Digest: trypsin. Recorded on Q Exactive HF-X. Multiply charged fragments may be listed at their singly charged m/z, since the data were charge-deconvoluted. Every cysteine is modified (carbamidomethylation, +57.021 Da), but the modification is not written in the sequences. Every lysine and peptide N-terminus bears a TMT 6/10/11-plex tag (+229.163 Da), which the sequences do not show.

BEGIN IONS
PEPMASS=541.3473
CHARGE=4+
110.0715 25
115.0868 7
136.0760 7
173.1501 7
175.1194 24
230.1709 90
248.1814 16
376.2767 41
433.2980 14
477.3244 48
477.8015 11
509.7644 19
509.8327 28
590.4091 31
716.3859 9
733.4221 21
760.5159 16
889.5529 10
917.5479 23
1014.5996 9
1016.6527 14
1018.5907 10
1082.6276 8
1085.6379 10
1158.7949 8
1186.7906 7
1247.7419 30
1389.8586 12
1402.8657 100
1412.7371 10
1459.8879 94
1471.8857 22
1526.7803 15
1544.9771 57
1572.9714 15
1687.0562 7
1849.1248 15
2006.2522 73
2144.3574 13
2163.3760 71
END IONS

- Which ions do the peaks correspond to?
  376.28 (y1), 477.32 (y2), 590.41 (y3), 760.52 (y5), 1186.79 (b4), 1402.87 (b6), 1459.89 (b7), 1572.97 (b8), 1158.79 (a4), 1544.98 (a8), 230.17 (intact tag)

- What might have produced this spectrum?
  KNKQTDGILTK
Estimated probability: 99%

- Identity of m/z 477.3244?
  The peak at m/z 477.3244 comes from y2, that is, the last 2 residues (TK), charge 1+.

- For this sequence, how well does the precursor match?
  Compared with the calculated m/z (541.3474), the error amounts to -0.2 ppm.